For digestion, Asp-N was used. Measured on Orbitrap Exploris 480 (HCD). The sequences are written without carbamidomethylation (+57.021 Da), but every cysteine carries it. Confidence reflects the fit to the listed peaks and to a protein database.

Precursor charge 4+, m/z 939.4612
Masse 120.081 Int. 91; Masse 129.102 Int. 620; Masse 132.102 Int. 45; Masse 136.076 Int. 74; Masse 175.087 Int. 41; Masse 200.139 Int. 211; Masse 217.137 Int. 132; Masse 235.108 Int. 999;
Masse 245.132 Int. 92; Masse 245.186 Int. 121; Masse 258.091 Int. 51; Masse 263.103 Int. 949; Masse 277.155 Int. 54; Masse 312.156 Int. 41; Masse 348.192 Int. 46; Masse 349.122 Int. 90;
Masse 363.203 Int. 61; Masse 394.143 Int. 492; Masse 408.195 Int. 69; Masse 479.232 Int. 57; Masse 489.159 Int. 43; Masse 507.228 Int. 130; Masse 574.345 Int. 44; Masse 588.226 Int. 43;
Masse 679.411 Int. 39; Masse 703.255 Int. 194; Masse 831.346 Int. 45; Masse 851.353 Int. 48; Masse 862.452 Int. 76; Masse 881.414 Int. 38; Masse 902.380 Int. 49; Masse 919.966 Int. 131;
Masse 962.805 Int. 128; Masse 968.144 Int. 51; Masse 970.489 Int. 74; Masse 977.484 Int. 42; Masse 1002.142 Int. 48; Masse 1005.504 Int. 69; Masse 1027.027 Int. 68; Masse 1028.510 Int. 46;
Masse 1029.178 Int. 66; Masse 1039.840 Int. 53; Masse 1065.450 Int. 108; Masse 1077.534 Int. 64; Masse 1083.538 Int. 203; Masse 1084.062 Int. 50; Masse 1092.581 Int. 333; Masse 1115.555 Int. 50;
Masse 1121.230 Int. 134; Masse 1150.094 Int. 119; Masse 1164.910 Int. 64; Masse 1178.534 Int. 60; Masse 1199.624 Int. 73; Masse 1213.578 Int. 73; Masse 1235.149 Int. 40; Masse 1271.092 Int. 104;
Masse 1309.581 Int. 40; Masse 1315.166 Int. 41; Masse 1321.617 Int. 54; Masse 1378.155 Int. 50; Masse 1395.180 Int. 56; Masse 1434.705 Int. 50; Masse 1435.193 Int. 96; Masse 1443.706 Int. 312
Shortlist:
  DFMLYAKPCCAVDPIENEEDRKKAVSNIN[+0.9840]TLL 70%
  DFMLYAKPCCAVDPIENEEDRKKAVSN[+0.9840]INTLL 15%
  DFMLYAKPCCAVDPIEN[+0.9840]EEDRKKAVSNINTLL 10%
Localization is not certain.
Neutral mass: 3753.816 Da
Assignments, taking the likeliest candidate:
Masse 120.081 Int. 91 immonium F; Masse 129.102 Int. 620 ?; Masse 132.102 Int. 45 y1; Masse 136.076 Int. 74 immonium Y; Masse 175.087 Int. 41 ?; Masse 200.139 Int. 211 internal AK; Masse 217.137 Int. 132 internal ML-28; Masse 235.108 Int. 999 a2;
Masse 245.132 Int. 92 internal ML; Masse 245.186 Int. 121 y2; Masse 258.091 Int. 51 internal PC; Masse 263.103 Int. 949 b2; Masse 277.155 Int. 54 internal LY; Masse 312.156 Int. 41 internal VDP; Masse 348.192 Int. 46 internal LYA; Masse 349.122 Int. 90 ?;
Masse 363.203 Int. 61 internal YAK; Masse 394.143 Int. 492 b3; Masse 408.195 Int. 69 internal MLY; Masse 479.232 Int. 57 a4; Masse 489.159 Int. 43 internal PCCA; Masse 507.228 Int. 130 b4; Masse 574.345 Int. 44 y5; Masse 588.226 Int. 43 internal PCCAV;
Masse 679.411 Int. 39 y12^2; Masse 703.255 Int. 194 internal PCCAVD; Masse 831.346 Int. 45 ?; Masse 851.353 Int. 48 ?; Masse 862.452 Int. 76 ?; Masse 881.414 Int. 38 ?; Masse 902.380 Int. 49 ?; Masse 919.966 Int. 131 ?;
Masse 962.805 Int. 128 y25^3; Masse 968.144 Int. 51 ?; Masse 970.489 Int. 74 ?; Masse 977.484 Int. 42 ?; Masse 1002.142 Int. 48 ?; Masse 1005.504 Int. 69 y26^3; Masse 1027.027 Int. 68 ?; Masse 1028.510 Int. 46 ?;
Masse 1029.178 Int. 66 y27^3; Masse 1039.840 Int. 53 ?; Masse 1065.450 Int. 108 ?; Masse 1077.534 Int. 64 ?; Masse 1083.538 Int. 203 y28^3; Masse 1084.062 Int. 50 y19-17^2; Masse 1092.581 Int. 333 y19^2; Masse 1115.555 Int. 50 ?;
Masse 1121.230 Int. 134 y29^3; Masse 1150.094 Int. 119 y20^2; Masse 1164.910 Int. 64 y30^3; Masse 1178.534 Int. 60 ?; Masse 1199.624 Int. 73 y21^2; Masse 1213.578 Int. 73 ?; Masse 1235.149 Int. 40 y22^2; Masse 1271.092 Int. 104 ?;
Masse 1309.581 Int. 40 ?; Masse 1315.166 Int. 41 y23^2; Masse 1321.617 Int. 54 ?; Masse 1378.155 Int. 50 ?; Masse 1395.180 Int. 56 y24^2; Masse 1434.705 Int. 50 y25-18^2; Masse 1435.193 Int. 96 y25-17^2; Masse 1443.706 Int. 312 y25^2